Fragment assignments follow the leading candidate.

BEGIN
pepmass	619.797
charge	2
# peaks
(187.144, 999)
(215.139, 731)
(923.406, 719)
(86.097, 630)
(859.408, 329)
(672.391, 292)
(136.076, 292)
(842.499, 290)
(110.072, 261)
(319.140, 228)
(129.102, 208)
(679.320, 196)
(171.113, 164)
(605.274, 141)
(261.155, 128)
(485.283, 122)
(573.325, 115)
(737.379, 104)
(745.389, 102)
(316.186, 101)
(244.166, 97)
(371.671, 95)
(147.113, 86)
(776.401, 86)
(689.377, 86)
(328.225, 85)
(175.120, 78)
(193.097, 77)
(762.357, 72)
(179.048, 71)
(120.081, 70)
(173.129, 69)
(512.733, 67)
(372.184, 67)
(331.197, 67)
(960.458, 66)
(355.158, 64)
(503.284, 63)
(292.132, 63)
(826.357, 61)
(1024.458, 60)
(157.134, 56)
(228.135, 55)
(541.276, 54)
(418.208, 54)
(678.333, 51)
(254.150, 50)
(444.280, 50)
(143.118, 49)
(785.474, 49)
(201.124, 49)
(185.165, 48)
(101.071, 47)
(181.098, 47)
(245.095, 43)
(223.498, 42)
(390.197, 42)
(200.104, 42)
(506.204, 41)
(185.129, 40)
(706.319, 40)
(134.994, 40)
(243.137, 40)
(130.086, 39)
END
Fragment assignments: imm L/I at 86.097, imm H at 110.072, imm F at 120.081, imm Y at 136.076, a2 at 187.144, b2 at 215.139, int. PM(ox) at 245.095, b3 at 316.186, y2 at 319.140, y3 at 418.208, int. PM(ox)GGF at 506.204, y9^2 at 512.733, int. PM(ox)GGFV at 605.274, y6 at 679.320, y7-CH4SO at 762.357, y7 at 826.357, y8-CH4SO at 859.408, y8 at 923.406, y9-CH4SO at 960.458, y9 at 1024.458
Best hit: TITPM(ox)GGFVHY (confidence 95%)
PTMs: oxidation on M5 | Calculated mass: 1237.5801 Da | Explained intensity: 59% | Cleavages seen: 6 of 10 | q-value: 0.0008 | Source protein: Large ribosomal subunit protein uL3 (RPL3, P14126) | Position in protein: 304-314 | Species: Saccharomyces cerevisiae | Neutral mass: 1237.579 Da | Termini: one end was not made by the enzyme | Residues the ladder does not order: T1-I2, G6-F8, H10-Y11

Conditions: The study's record names Chlamydomonas reinhardtii and Saccharomyces cerevisiae. Conditions of this sample: material: cell lysate; medium: full medium with 2% glucose; extract: GFP-Trap co-immunoprecipitation, on-bead tryptic digest. Enzyme used for proteolysis: trypsin. MS used: Q Exactive HF. Peaks come from MaxQuant's processed lists, in which most multiply charged fragments are given as 1+.